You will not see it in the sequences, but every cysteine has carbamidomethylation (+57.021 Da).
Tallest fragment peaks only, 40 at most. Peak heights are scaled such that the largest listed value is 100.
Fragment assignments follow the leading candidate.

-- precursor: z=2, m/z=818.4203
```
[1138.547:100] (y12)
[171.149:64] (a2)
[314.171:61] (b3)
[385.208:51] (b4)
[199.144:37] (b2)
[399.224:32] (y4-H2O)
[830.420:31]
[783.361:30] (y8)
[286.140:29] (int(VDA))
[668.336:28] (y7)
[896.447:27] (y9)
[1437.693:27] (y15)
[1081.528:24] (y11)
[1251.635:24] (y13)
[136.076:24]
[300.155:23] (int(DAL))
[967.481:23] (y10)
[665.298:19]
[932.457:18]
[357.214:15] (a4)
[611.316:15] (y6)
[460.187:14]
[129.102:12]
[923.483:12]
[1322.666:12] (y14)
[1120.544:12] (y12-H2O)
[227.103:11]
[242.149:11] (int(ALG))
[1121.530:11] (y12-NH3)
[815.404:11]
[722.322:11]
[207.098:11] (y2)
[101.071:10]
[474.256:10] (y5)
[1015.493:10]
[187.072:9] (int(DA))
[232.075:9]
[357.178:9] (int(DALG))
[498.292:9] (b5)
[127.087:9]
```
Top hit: VVDALGNAIDGHGPITS
Confidence: almost certain
Competing matches: none
Monoisotopic mass: 1634.8264 Da
Bond coverage: 12 of 16
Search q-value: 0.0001
Source protein: ATP synthase subunit alpha (LOC116299282, A0A6P8ICY6)
Observed mass: 1634.826 Da

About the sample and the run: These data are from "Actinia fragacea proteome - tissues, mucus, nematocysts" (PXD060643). Species: Actinia fragacea. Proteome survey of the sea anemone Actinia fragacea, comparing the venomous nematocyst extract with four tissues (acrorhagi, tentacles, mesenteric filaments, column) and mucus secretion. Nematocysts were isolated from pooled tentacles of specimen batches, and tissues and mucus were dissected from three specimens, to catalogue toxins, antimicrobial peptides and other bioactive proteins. Conditions of this sample: extract: SDT buffer protein extract, trypsin digest. Digestion: trypsin. Acquired on Q Exactive HF with HCD.